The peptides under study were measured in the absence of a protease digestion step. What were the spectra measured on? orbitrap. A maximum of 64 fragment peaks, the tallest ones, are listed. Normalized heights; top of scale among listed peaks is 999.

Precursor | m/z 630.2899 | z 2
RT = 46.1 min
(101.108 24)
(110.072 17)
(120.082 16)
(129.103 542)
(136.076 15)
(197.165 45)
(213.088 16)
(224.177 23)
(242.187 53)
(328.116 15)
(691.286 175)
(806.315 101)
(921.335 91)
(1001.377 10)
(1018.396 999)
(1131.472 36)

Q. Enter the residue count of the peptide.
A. Residue count: 10.

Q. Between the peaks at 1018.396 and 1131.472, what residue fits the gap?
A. The spacing of 113.076 matches leucine or isoleucine (L/I), whose residue mass is 113.084.

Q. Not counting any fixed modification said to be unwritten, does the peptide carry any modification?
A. None.

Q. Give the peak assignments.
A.
691.286 → y5+
806.315 → y6+
921.335 → y7+
1018.396 → y8+
1131.472 → y9+
242.187 → b2+
1001.377 → y8-NH3+
224.177 → b2-H2O+
101.108 → a1+
213.088 → internal-PD
328.116 → internal-PDD
136.076 → immonium Y

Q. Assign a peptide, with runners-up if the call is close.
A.
1. KLPDDYRCSY (99%)

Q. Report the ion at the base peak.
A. The m/z 1018.396 peak is y8+, meaning the last 8 residues (PDDYRCSY), charge 1+.

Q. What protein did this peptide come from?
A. F-box only protein 3 (FBXO3, Q9UK99), residues 137 to 146.

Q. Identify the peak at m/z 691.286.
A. m/z 691.286, ion y5+, the last 5 residues (YRCSY), charge 1+.

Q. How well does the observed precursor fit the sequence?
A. m/z (calc) = 630.2899; error = 0.0 ppm.